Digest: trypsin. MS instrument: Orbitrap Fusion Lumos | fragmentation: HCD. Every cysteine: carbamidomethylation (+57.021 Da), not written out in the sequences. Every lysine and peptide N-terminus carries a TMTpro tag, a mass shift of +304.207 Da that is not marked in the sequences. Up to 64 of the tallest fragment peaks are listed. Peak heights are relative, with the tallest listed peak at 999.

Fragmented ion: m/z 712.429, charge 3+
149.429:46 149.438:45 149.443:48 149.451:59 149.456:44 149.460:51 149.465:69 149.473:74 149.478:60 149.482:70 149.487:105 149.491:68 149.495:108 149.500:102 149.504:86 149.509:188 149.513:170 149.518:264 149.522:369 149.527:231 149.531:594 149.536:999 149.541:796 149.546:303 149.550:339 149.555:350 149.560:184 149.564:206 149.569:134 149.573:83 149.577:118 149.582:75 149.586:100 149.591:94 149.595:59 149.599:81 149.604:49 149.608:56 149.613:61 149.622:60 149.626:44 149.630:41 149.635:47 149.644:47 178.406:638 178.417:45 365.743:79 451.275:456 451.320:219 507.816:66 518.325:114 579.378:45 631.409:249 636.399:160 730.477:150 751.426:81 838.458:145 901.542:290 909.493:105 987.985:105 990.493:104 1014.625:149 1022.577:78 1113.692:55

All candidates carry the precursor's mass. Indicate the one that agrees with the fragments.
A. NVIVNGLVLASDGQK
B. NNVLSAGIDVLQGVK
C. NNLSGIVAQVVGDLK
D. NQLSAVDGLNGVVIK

The answer is A, NVIVNGLVLASDGQK.

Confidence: very strong
Ions assigned:
451.32  y1
518.33  b2
579.38  y2
631.41  b3
636.40  y3
730.48  b4
751.43  y4
838.46  y5
901.54  b6
909.49  y6
1014.63  b7
1022.58  y7
1113.69  b8